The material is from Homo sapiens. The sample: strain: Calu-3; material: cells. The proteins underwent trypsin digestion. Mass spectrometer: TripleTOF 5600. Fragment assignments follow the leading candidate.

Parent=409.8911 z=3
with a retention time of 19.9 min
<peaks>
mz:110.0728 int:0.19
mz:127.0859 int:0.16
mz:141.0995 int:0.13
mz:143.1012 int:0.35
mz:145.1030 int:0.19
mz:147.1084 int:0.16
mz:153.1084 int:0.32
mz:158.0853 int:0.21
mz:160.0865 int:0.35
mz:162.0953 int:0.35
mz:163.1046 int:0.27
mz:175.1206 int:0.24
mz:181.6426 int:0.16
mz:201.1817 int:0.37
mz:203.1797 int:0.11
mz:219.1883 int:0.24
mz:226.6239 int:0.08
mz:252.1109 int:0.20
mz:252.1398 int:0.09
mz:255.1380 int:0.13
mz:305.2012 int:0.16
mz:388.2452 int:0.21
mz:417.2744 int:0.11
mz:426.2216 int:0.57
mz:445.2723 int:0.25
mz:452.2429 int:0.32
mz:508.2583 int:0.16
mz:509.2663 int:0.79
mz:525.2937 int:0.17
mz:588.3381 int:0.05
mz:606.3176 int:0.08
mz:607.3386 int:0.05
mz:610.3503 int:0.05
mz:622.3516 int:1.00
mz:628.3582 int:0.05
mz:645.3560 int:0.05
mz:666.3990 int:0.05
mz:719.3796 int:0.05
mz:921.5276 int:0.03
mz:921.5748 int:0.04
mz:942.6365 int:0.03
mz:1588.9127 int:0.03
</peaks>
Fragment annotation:
175.1206: y1
426.2216: y4
525.2937: y5
622.3516: y6
452.2429: b1
509.2663: b2
606.3176: b3
508.2583: y5-NH3
445.2723: b2-CH4SO
252.1109: GGH internal
110.0728: Imm-H
Proposed peptide: [iTRAQ8plex]-M[Oxidation]GPPVGGHR
Conf.: 0.99
Modified residues: an iTRAQ 8-plex tag on the N-terminus and oxidation on M1; Formula: C45[13C]7H86N17[15N]O14S; Theoretical neutral mass: 1226.6497 Da; Precursor error: +1.5 ppm; Cleavages seen: 6 of 8; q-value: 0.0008; Species: Homo sapiens